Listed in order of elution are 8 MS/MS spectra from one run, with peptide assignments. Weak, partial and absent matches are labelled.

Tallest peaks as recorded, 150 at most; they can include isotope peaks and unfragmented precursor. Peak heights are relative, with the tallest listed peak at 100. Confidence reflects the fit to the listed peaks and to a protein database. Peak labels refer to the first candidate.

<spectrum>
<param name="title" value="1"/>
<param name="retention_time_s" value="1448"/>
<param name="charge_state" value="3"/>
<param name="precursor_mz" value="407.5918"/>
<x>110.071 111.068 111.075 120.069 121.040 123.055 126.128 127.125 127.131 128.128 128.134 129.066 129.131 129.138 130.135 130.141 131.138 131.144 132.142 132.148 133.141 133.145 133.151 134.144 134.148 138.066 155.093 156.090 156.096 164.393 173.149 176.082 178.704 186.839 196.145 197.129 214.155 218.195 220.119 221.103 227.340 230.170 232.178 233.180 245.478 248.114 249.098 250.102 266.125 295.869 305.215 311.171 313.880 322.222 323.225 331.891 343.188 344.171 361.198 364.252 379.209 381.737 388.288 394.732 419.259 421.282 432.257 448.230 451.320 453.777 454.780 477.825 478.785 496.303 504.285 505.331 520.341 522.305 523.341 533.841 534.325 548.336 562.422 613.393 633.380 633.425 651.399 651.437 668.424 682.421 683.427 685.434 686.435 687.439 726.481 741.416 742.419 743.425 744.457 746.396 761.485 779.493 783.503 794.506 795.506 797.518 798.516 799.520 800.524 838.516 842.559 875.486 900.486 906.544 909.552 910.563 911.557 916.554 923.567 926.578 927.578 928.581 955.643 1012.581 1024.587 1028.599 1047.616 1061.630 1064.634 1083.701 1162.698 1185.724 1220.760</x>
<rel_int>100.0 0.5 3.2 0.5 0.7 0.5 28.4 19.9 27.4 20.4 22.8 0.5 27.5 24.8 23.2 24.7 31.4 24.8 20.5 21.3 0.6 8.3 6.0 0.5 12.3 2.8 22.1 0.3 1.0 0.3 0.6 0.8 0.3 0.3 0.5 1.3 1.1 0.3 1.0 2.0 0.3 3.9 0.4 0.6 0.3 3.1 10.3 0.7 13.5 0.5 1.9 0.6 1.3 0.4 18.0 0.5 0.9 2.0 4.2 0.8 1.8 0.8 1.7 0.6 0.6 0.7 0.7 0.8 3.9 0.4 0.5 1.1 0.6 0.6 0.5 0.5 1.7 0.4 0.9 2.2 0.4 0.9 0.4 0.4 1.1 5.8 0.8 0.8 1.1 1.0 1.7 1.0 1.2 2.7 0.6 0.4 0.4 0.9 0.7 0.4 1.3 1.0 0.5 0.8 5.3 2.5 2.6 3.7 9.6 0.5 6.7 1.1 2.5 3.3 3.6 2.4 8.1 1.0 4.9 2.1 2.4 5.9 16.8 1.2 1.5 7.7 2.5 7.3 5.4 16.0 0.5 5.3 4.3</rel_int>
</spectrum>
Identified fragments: none
What it could be: unknown

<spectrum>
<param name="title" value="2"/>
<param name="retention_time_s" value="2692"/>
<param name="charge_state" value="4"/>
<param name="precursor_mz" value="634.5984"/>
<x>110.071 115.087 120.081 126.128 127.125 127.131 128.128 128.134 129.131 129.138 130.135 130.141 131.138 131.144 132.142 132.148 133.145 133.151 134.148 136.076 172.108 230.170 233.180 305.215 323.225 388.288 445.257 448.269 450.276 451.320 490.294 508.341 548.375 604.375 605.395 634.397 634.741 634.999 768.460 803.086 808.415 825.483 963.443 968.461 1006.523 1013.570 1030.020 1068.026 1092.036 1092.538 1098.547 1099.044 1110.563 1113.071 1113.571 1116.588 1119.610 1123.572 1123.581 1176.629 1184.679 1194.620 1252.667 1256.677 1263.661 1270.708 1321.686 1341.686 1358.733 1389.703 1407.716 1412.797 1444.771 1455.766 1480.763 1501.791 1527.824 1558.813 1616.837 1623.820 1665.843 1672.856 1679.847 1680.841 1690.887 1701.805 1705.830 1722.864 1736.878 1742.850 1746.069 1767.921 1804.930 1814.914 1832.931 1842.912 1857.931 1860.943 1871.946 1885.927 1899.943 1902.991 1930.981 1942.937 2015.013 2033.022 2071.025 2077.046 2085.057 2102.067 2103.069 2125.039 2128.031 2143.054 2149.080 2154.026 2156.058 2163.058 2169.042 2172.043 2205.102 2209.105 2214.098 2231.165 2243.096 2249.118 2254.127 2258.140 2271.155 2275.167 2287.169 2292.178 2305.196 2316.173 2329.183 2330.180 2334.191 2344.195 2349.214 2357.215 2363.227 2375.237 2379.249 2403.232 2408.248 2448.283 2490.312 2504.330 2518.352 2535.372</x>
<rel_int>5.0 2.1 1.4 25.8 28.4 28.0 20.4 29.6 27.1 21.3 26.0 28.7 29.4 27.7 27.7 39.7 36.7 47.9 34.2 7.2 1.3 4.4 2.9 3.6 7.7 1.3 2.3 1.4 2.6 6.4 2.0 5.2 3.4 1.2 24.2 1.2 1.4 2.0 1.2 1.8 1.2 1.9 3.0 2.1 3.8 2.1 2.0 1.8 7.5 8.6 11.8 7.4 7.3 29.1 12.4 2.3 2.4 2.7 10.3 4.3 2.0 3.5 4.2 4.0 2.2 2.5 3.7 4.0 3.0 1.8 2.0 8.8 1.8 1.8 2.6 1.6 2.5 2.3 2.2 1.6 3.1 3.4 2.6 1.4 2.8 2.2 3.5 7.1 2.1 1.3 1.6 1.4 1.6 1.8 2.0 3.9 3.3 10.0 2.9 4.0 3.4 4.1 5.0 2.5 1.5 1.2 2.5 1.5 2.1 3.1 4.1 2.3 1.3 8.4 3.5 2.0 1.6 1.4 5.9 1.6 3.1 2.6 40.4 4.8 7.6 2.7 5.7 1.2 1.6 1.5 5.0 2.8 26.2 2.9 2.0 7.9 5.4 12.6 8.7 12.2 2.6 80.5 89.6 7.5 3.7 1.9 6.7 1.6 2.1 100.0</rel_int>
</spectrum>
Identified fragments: none
What it could be: no confident match

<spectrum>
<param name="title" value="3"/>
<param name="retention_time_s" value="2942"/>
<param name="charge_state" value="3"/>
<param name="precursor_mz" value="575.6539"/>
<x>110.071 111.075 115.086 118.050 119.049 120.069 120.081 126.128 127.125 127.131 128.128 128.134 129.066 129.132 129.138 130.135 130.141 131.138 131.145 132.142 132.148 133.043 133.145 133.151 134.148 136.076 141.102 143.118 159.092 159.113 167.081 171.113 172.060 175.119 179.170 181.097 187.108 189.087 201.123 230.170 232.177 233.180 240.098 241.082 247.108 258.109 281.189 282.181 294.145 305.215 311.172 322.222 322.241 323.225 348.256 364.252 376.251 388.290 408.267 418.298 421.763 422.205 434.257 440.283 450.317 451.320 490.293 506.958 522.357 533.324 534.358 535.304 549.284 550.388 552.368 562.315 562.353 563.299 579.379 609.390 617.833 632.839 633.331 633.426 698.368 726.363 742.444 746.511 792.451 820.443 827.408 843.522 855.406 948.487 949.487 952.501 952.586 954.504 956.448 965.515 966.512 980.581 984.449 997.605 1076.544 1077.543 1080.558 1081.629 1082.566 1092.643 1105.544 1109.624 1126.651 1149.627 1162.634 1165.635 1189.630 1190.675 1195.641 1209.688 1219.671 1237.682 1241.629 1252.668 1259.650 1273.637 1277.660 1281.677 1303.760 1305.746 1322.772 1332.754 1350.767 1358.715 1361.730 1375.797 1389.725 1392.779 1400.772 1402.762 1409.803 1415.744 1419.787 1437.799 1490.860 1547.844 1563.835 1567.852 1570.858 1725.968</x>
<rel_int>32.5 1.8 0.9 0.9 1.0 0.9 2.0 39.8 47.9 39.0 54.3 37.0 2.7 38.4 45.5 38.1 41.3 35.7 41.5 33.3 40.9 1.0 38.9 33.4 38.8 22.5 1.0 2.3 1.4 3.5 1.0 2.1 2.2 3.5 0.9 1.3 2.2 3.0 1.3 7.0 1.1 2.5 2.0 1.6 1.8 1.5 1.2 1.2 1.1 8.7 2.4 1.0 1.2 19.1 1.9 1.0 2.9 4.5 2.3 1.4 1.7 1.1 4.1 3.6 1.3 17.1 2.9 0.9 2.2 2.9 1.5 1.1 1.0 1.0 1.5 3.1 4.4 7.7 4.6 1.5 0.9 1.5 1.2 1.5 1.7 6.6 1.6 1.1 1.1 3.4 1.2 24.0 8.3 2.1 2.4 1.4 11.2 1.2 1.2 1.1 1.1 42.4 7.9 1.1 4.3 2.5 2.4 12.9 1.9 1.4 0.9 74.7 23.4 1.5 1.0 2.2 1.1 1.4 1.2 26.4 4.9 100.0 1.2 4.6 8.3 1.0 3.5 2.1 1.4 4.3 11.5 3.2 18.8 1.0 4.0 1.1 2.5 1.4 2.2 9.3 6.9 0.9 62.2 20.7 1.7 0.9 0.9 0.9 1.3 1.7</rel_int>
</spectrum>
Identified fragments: none
What it could be: unknown

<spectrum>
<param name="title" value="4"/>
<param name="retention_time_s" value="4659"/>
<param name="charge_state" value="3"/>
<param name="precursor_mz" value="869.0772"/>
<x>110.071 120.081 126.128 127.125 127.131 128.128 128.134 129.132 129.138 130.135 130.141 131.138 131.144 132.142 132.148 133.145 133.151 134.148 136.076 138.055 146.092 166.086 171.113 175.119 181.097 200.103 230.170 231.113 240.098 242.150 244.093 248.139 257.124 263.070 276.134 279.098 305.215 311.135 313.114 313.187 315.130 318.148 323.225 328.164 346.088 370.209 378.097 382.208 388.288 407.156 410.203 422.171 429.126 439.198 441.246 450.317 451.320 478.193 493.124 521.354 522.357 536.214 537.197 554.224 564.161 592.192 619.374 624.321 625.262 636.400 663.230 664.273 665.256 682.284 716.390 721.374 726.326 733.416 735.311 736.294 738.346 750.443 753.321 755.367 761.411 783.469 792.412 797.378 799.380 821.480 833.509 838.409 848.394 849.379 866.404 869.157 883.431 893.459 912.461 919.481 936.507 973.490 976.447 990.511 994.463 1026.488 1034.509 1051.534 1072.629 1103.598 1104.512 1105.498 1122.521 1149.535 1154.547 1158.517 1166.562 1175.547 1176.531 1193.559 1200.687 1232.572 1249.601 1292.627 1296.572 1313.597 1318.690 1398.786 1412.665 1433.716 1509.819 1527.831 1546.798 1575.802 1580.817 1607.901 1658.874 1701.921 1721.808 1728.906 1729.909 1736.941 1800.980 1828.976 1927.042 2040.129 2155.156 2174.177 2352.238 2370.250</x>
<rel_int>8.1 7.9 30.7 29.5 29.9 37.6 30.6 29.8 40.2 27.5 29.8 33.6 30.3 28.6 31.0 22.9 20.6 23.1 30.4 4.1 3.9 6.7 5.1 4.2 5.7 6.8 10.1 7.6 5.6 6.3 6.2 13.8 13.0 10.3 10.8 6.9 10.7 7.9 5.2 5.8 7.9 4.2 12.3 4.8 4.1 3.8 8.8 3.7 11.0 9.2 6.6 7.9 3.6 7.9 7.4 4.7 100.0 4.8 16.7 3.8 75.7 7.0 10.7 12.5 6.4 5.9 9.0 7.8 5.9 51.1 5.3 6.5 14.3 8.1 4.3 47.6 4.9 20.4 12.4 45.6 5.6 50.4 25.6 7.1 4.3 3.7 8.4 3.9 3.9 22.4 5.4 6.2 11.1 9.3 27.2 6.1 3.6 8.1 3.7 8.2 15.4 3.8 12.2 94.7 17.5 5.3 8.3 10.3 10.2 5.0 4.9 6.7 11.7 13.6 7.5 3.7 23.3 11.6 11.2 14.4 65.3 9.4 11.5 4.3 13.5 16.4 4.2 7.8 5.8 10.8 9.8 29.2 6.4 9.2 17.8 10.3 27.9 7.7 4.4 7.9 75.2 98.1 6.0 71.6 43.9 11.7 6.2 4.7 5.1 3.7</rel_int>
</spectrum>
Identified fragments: none
What it could be: unidentified

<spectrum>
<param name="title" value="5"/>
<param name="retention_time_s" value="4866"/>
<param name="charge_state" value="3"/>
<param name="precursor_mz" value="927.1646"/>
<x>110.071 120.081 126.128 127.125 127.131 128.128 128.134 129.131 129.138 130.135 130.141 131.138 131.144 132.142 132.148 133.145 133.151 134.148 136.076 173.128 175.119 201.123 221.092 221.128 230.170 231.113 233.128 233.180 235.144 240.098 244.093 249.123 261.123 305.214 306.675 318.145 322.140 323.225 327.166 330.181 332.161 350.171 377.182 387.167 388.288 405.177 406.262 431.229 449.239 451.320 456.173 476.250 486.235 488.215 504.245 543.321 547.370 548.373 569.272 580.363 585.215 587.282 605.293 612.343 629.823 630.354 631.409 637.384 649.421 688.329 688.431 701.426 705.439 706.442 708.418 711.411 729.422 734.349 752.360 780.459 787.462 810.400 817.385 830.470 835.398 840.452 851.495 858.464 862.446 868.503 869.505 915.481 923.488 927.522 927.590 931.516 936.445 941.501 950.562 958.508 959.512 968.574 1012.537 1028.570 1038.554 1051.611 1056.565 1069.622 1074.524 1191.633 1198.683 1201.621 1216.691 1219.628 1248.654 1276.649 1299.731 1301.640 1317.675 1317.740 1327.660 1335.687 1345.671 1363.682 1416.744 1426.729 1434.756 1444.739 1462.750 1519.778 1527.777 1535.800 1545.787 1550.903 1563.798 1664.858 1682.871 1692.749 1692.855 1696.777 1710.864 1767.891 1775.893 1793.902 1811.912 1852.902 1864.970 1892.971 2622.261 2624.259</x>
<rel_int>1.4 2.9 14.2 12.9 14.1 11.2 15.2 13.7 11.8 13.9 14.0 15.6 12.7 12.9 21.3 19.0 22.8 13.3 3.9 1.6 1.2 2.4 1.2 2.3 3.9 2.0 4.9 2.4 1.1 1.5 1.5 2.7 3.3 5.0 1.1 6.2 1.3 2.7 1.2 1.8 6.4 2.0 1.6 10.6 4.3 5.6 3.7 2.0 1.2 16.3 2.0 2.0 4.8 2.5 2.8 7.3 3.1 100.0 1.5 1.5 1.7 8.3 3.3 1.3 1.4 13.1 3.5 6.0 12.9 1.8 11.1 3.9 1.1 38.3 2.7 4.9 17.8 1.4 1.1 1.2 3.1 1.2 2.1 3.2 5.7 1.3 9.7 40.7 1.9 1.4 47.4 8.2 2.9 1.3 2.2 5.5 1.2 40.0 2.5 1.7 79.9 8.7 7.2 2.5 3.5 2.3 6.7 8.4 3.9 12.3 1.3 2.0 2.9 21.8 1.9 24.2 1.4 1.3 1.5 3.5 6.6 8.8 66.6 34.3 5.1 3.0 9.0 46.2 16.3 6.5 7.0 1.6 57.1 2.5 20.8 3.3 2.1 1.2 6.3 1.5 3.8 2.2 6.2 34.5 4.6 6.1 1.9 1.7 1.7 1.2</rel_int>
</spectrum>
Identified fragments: none
What it could be: no peptide assigned

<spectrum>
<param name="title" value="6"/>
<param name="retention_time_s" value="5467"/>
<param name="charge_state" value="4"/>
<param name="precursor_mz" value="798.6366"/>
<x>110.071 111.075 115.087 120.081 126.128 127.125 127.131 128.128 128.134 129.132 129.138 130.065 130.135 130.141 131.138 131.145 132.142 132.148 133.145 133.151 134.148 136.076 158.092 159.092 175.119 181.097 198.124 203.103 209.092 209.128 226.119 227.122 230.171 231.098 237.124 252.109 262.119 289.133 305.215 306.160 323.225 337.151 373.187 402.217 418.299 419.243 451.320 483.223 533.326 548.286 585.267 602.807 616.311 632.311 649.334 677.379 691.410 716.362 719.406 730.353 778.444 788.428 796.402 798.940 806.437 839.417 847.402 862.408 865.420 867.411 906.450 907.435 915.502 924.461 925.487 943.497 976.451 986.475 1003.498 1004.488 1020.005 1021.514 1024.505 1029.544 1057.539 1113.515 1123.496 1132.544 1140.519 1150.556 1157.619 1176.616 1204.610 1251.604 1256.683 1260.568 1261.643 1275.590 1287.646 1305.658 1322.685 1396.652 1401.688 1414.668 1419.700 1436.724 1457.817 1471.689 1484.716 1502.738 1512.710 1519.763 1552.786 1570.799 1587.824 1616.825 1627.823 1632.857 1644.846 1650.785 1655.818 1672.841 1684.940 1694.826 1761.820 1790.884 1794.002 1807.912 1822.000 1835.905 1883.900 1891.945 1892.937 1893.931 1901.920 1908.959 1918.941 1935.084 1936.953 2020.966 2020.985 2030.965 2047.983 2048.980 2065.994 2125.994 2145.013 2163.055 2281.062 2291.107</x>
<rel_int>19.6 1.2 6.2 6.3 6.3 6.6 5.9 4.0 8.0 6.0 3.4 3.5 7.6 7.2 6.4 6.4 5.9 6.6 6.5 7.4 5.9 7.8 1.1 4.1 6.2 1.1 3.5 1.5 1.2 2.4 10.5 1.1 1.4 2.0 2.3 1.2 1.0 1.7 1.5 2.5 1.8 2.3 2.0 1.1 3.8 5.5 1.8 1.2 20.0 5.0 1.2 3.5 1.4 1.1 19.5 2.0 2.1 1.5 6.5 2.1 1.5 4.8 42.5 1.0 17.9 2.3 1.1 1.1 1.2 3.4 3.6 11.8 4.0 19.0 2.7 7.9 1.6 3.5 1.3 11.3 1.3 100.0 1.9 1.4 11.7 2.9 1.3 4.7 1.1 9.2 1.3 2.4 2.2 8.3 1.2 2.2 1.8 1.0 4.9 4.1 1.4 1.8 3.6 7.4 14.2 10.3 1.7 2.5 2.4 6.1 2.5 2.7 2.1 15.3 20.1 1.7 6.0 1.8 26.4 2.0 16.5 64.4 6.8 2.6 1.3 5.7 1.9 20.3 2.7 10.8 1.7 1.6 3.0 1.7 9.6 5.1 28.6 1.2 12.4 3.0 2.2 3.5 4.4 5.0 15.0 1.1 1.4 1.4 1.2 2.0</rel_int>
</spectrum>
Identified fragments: none
What it could be: not identified

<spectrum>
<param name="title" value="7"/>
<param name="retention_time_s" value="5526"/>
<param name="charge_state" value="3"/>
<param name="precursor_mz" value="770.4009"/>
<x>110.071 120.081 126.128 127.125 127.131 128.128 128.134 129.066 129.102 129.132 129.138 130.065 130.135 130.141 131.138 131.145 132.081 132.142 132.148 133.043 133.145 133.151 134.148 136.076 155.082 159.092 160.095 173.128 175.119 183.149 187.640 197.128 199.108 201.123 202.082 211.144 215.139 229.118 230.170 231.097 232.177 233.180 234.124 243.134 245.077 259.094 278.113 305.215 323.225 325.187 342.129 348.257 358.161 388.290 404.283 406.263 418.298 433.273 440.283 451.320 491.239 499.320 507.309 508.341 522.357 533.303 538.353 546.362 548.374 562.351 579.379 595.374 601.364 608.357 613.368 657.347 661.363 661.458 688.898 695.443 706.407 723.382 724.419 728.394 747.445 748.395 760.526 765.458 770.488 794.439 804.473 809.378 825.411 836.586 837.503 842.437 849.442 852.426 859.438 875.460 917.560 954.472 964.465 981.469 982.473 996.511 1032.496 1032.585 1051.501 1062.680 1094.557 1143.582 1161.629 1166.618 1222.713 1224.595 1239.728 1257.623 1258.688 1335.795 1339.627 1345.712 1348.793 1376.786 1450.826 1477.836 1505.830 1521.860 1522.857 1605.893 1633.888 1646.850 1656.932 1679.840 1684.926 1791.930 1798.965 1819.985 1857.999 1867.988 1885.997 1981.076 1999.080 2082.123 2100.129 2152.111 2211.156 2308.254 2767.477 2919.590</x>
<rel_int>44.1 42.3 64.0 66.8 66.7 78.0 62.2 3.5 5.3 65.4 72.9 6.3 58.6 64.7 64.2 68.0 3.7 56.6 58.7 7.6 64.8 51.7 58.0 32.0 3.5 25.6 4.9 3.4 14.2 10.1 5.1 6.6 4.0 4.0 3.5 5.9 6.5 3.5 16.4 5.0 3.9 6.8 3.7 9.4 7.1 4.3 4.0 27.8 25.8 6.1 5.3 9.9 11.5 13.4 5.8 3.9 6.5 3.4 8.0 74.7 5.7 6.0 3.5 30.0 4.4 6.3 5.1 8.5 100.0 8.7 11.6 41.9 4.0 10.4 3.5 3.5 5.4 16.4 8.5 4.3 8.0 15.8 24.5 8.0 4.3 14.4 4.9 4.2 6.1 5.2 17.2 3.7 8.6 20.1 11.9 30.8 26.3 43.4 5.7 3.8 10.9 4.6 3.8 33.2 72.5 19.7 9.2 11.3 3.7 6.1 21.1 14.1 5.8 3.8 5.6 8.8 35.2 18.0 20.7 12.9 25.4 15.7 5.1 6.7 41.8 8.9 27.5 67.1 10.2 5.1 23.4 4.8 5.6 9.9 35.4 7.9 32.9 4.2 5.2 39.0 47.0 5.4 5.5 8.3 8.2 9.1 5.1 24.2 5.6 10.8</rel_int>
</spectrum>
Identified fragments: none
What it could be: not identified

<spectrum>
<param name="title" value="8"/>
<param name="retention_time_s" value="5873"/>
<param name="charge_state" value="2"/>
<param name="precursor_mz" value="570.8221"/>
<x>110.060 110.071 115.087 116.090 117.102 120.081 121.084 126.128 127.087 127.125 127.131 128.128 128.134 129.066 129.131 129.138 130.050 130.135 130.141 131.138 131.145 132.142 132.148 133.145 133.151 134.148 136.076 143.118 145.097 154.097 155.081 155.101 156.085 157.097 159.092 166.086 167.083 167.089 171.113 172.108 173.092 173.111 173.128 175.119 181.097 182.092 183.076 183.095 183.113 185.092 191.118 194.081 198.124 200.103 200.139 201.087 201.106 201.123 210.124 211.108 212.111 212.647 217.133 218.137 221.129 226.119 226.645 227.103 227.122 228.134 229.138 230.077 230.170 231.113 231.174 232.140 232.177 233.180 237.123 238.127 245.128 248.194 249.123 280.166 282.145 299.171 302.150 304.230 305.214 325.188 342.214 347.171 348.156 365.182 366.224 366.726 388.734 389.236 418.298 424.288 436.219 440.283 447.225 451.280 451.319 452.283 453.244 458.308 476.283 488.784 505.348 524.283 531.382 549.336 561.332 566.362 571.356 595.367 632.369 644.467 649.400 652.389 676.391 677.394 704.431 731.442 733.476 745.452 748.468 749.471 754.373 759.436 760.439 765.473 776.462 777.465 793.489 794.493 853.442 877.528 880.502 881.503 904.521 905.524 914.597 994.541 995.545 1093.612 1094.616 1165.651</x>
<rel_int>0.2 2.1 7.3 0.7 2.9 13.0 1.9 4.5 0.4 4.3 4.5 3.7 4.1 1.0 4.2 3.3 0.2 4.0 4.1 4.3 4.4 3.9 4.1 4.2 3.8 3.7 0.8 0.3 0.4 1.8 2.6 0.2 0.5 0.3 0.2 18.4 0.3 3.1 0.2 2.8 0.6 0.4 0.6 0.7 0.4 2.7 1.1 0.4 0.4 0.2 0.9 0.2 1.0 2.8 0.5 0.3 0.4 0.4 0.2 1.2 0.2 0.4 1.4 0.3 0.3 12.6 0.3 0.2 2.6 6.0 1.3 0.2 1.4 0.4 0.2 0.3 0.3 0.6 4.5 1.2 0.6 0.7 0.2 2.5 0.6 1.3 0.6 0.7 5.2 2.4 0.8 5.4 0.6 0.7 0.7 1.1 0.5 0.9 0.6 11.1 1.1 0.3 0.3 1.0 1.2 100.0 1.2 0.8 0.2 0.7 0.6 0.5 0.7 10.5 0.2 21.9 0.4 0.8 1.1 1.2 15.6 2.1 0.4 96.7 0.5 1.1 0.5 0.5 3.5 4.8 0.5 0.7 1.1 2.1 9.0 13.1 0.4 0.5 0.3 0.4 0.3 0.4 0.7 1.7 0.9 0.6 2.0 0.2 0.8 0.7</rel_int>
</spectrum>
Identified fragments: none
What it could be: unidentified

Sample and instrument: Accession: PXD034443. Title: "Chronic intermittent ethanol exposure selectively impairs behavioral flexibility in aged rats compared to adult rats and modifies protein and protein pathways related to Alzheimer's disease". The biological source of the sample is Rattus norvegicus. Protease used: trypsin. MS/MS acquired on Q Exactive HF.